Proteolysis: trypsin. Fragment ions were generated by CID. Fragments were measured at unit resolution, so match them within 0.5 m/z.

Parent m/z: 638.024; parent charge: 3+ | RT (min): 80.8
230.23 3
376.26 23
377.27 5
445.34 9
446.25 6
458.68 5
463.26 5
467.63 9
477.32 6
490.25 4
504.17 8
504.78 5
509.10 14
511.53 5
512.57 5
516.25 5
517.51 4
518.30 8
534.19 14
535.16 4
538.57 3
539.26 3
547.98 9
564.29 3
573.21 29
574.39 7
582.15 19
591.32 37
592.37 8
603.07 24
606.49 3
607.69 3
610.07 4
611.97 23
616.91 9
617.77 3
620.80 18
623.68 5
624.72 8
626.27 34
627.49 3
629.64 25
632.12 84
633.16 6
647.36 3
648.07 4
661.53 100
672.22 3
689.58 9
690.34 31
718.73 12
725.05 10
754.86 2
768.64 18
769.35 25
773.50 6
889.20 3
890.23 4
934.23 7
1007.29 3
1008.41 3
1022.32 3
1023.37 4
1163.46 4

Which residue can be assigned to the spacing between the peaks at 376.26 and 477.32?
The step is 101.06; threonine (T) has residue mass 101.05 and matches it.

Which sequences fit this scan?
  [+229.1629]-WTVDYLSQVGGTK[+229.1629] (prob. 0.99)

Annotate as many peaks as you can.
y1 at 376.26, y1 iso1 at 377.27, y2 at 477.32, b6^2 at 504.17, y3-18 at 516.25, y3 at 534.19, y3 iso1 at 535.16, b7^2 at 547.98, y4-18 at 573.21, y4-18 iso1 at 574.39, y4 at 591.32, y4 iso1 at 592.37, b8-18^2 at 603.07, b8^2 at 611.97, precursor-18^3 at 632.12, b9^2 at 661.53, y11-18^2 or b10^2 at 689.58, y5 at 690.34, b11^2 at 718.73, b12^2 at 769.35

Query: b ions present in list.
b6, b7, b8, b9, b11 and b12.

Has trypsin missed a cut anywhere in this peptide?
Zero missed sites.

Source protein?
tRNA wybutosine-synthesizing protein 5 (Tyw5, A2RSX7), residues 44 to 56.